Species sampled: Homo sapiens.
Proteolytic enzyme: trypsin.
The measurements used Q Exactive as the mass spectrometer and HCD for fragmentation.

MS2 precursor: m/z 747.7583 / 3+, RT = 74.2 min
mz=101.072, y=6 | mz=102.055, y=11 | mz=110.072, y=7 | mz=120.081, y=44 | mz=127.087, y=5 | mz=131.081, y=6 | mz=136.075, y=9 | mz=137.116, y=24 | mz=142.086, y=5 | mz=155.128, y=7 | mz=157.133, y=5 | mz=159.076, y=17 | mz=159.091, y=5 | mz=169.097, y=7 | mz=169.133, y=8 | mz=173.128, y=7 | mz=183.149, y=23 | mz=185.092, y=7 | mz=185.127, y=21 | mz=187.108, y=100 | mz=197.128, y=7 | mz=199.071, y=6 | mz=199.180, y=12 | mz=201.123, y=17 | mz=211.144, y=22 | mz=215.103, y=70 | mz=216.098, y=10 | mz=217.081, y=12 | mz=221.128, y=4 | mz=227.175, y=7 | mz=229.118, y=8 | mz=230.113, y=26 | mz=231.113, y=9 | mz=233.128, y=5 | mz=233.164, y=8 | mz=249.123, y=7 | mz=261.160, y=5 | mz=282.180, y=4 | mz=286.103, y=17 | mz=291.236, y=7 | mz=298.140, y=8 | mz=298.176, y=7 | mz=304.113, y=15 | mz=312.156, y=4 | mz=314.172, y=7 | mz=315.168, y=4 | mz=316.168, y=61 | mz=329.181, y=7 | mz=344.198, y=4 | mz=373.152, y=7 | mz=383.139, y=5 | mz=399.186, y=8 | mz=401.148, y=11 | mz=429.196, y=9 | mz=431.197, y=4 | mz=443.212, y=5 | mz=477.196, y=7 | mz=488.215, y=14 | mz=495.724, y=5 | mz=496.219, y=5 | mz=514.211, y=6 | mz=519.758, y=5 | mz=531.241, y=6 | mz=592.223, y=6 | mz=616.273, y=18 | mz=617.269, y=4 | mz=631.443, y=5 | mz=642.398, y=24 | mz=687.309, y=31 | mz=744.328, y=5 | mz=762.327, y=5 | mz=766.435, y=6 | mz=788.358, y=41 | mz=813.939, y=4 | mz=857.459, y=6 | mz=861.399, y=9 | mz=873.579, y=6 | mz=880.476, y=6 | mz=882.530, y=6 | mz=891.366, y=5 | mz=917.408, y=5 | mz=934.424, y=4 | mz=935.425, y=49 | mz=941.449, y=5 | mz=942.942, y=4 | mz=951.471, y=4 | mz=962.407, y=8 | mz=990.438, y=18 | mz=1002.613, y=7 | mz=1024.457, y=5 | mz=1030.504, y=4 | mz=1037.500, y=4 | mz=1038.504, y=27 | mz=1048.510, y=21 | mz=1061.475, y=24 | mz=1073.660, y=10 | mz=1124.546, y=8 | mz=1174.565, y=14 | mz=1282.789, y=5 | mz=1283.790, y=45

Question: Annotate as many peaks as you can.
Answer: 102.055 E immonium, 137.116 y1-H2O, 155.128 y1, 187.108 a2, 215.103 b2, 282.180 int. PLA, 286.103 int. SES-H2O, 291.236 y2, 298.176 int. SLP, 304.113 int. SES, 314.172 b3, 429.196 b4, 443.212 int. LAEE, 631.443 y5, 642.398 y11++, 873.579 y7, 1002.613 y8, 1037.500 b10-H2O, 1073.660 y9, 1283.790 y11

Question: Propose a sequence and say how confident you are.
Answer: DVVDLSESLPLAEELNLLK(+8.01)K(+8.01)
Certainty: 99%

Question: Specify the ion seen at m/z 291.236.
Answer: For m/z 291.236, the assignment is y2: the last 2 residues (KK), charge 1+.

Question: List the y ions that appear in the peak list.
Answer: y1, y2, y5, y7, y8, y9 and y11.